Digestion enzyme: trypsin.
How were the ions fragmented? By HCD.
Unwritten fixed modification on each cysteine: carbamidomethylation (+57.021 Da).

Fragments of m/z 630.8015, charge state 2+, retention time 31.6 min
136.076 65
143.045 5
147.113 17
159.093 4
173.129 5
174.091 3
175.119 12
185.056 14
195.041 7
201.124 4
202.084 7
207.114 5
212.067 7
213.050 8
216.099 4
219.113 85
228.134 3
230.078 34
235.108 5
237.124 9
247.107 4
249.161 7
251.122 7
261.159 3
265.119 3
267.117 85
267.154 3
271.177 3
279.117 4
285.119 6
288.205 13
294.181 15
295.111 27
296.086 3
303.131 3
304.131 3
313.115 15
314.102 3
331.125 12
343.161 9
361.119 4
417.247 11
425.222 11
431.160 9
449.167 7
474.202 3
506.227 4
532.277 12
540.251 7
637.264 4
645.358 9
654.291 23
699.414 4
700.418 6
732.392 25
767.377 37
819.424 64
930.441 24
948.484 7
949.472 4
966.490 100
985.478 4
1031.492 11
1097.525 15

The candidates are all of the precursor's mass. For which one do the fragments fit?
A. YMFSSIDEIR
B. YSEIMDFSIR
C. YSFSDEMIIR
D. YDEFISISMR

Select A (YMFSSIDEIR). Matching b and y ions: 10 for A, 3 for B, 3 for C and 2 for D.

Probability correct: 0.99
Ions assigned:
966.490 → y(8)
267.117 → a(2)
136.076 → immonium Y
819.424 → y(7)
295.111 → b(2)
732.392 → y(6)
1097.525 → y(9)
288.205 → y(2)
175.119 → y(1)
532.277 → y(4)
417.247 → y(3)
645.358 → y(5)
251.122 → internal MF-CO
948.484 → y(8)-H2O
235.108 → internal FS
207.114 → internal FS-CO
173.129 → internal SI-CO
201.124 → internal SI
949.472 → y(8)-NH3
279.117 → internal MF
271.177 → y(2)-NH3
Likely interfering peptide: DNTYLNDMFK, charge 2, m/z 630.78; its peaks: y(1) 147.113, b(2) 230.078, y(2) 294.181, b(3) 331.125, y(3) 425.222, y(4) 540.251, y(5) 654.291, y(6) 767.377, y(7) 930.441, y(8) 1031.492